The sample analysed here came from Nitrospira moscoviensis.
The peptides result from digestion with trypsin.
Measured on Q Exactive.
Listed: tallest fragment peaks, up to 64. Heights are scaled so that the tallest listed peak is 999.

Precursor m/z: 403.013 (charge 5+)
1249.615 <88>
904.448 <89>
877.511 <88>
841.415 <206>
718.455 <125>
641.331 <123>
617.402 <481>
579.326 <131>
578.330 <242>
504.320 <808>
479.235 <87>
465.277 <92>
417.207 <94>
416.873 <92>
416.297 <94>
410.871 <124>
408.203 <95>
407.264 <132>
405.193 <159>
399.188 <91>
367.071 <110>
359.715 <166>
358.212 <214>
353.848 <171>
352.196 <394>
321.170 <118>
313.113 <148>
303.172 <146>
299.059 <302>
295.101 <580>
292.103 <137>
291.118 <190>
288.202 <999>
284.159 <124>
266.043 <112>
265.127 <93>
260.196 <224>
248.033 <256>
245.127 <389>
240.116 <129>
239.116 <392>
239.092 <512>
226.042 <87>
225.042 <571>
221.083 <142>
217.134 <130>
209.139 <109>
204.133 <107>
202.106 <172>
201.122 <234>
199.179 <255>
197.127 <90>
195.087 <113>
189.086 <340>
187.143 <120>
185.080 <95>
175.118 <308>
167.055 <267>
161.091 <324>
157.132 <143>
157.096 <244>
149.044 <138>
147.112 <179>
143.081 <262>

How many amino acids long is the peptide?
18 residues in total.

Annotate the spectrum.
ion	m/z
y1	175.12
y2	288.20
y5	641.33
y5 2+	321.17
y7	841.42
y11 3+	416.87
b2	239.12
b3	352.20
b4	465.28
b5	579.33
y11 3+ isotope	417.21

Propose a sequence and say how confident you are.
THLLNAIGNHVAEHTDLR, near certain

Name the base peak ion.
The ion y2 gives the peak at m/z 288.202; it corresponds to the last 2 residues (LR), charge 1+.

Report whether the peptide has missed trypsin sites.
No.

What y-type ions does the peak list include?
y1, y2, y5, y7 and y11.

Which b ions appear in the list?
b2, b3, b4 and b5.